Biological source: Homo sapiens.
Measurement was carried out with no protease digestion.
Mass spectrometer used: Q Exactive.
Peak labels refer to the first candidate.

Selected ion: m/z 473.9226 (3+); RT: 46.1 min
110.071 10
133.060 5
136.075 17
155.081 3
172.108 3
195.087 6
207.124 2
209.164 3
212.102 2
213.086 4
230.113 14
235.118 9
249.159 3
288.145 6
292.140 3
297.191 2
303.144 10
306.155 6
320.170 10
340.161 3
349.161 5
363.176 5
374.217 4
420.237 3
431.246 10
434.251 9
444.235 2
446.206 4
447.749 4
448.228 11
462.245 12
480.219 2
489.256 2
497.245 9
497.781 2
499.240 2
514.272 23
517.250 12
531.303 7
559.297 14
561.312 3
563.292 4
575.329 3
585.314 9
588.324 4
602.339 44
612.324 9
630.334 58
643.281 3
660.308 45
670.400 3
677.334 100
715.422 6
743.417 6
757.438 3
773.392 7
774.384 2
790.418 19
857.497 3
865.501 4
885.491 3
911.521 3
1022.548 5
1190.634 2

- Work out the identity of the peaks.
  y5 (677.334); b7 (630.334); y5-NH3 (660.308); a7 (602.339); y4 (514.272); y6 (790.418); Imm-Y (136.075); y2 (230.113); internal PHGPGL (559.297); b6 (517.250); internal YRQ (448.228); internal YR (320.170); Imm-H (110.071); y4-NH3 (497.245); internal PH (235.118); b7-H2O (612.324); y6-NH3 (773.392); internal HG (195.087); a8 (715.422); b8 (743.417); b3-H2O (288.145); b3 (306.155); internal HGPG (349.161); b4 (363.176); y1 (133.060); y2-NH3 (213.086); internal IYRQ (561.312); internal PHG (292.140); y3-H2O (340.161); internal GP (155.081); a6 (489.256); b6-H2O (499.240); y2-H2O (212.102); internal PH-CO (207.124); b11 (1190.634)

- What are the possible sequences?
  1. APHGPGLIYRQPN [99%]